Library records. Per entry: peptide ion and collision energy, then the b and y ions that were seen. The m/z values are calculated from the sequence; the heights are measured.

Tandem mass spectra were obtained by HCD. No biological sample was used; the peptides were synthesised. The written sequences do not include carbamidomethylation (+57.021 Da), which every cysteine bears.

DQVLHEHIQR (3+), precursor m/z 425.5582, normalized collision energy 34
175.119: I = 28 "y1"
208.634: I = 2 "y3 2+"
244.093: I = 40 "b2"
277.164: I = 9 "y4 2+"
303.178: I = 23 "y2"
341.685: I = 5 "y5 2+"
343.161: I = 3 "b3"
410.215: I = 100 "y6 2+"
416.262: I = 33 "y3"
466.757: I = 45 "y7 2+"
516.291: I = 11 "y8 2+"
553.320: I = 69 "y4"
593.304: I = 1 "b5"
682.363: I = 80 "y5"
819.422: I = 27 "y6"
932.506: I = 3 "y7"

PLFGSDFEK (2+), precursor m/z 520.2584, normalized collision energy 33
147.113: I = 13 "y1"
211.144: I = 40 "b2"
276.155: I = 11 "y2"
358.213: I = 4 "b3"
415.234: I = 1 "b4"
423.224: I = 21 "y3"
502.266: I = 1 "b5"
538.251: I = 7 "y4"
617.293: I = 5 "b6"
625.283: I = 7 "y5"
682.304: I = 38 "y6"
829.373: I = 100 "y7"
942.457: I = 40 "y8"

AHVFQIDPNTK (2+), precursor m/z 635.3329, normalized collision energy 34
147.113: I = 13 "y1"
209.103: I = 100 "b2"
248.160: I = 10 "y2"
308.172: I = 57 "b3"
362.203: I = 5 "y3"
455.240: I = 7 "b4"
459.256: I = 90 "y4"
574.283: I = 8 "y5"
583.299: I = 8 "b5"
599.814: I = 4 "y10 2+"
687.367: I = 7 "y6"
696.383: I = 6 "b6"
811.410: I = 13 "b7"
815.426: I = 7 "y7"
962.494: I = 40 "y8"
1022.505: I = 3 "b9"
1061.563: I = 28 "y9"

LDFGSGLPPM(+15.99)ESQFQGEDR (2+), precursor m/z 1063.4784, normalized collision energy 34
175.119: I = 59 "y1"
290.146: I = 15 "y2"
577.262: I = 30 "b6"
670.283: I = 33 "y11 2+"
718.809: I = 66 "y12 2+"
751.337: I = 17 "y6"
966.428: I = 36 "y8"
1095.470: I = 15 "y9"
1339.558: I = 18 "y11"
1436.611: I = 100 "y12"

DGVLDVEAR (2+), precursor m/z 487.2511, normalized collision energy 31
173.056: I = 17 "b2"
175.119: I = 14 "y1"
237.637: I = 1 "y4 2+"
246.156: I = 19 "y2"
272.124: I = 40 "b3"
351.693: I = 2 "y6 2+"
375.199: I = 12 "y3"
385.208: I = 1 "b4"
401.227: I = 1 "y7 2+"
474.267: I = 37 "y4"
500.235: I = 1 "b5"
589.294: I = 70 "y5"
702.378: I = 100 "y6"
799.383: I = 1 "b8"
801.446: I = 4 "y7"
858.468: I = 1 "y8"